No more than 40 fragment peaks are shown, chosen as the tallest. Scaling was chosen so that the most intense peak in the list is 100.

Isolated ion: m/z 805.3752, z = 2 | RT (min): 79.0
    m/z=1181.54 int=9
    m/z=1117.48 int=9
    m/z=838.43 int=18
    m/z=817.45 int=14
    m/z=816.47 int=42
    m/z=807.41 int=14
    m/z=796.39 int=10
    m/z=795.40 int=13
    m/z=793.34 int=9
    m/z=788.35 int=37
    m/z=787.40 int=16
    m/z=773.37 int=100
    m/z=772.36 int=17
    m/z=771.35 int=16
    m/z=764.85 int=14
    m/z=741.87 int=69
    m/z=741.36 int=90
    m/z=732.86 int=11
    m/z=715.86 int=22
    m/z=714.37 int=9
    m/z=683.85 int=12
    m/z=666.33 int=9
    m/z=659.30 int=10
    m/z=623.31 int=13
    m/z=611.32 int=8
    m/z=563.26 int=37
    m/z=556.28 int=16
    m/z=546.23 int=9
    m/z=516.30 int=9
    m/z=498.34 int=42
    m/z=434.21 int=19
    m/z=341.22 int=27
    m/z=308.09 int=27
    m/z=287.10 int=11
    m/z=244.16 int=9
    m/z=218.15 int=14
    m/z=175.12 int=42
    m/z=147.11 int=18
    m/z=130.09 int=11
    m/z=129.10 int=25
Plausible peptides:
1) DNGIRPSTM(+15.99)EQM(+15.99)AK: 90%
Modifications: oxidation on M9 and oxidation on M12
Precursor error: +7.6 ppm
Backbone bonds with an ion: 5 of 13
From protein: Trifunctional enzyme subunit beta, mitochondrial (hadhb, Q7ZTH6)
Protein positions: 275-288
Organism: Danio rerio
What each peak is: 147.11 y1, 218.15 y2, 287.10 b3, 556.28 b5, 1117.48 b10, 129.10 y1-H2O, 130.09 y1-NH3, 1181.54 b11-CH4SO, 773.37 parent-CH4SO(2+)

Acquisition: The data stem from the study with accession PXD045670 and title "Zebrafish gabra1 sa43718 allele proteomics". The sample comes from Danio rerio. Experimental condition: material: whole brain homogenate. Digestion: trypsin. The experiment used Q Exactive as its mass spectrometer.